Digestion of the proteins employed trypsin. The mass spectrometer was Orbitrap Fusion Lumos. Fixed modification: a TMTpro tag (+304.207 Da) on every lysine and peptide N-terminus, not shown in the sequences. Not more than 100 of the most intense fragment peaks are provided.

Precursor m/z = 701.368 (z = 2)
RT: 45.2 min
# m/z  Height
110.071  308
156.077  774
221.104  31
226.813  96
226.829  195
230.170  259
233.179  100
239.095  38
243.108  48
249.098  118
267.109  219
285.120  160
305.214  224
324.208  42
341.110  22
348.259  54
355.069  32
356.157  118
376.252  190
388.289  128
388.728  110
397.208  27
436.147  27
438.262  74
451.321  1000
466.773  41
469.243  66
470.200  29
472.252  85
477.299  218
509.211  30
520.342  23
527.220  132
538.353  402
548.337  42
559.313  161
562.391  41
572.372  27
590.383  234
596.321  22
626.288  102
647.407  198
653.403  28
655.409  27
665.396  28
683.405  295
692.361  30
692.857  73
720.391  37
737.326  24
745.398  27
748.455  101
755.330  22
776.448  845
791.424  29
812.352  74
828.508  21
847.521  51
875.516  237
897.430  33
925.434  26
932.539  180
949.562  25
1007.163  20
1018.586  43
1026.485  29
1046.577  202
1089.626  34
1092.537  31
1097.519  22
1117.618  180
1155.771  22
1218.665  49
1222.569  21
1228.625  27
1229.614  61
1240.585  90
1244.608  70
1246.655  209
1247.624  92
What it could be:
- ATLGEVGNAEH (99%)
Mods: only the fixed ones
Elemental formula: C53[13C]7H97N15[15N]2O21
Bond coverage: 10 of 10
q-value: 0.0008
Residues the ladder does not order: none
Peaks accounted for:
m/z 776.448: b5
m/z 156.077: y1
m/z 110.071: Imm-H
m/z 875.516: b6
m/z 590.383: b3
m/z 305.214: cleaved tag
m/z 267.109: y2-H2O
m/z 477.299: b2
m/z 1246.655: b10
m/z 1046.577: b8
m/z 647.407: b4
m/z 376.252: b1
m/z 932.539: b7
m/z 1117.618: b9
m/z 285.120: y2
m/z 527.220: y5
m/z 356.157: y3
m/z 626.288: y6
m/z 748.455: a5
m/z 812.352: y8
m/z 692.857: precursor-NH3²⁺
m/z 348.259: a1
m/z 847.521: a6
m/z 1218.665: a10
m/z 243.108: int(GNA)
m/z 1018.586: a8
m/z 562.391: a3
m/z 1089.626: a9
m/z 692.361: precursor-H2O²⁺
m/z 509.211: y5-H2O
m/z 1026.485: y10
m/z 470.200: y4
m/z 572.372: b3-H2O
m/z 925.434: y9
m/z 737.326: y7-H2O
m/z 755.330: y7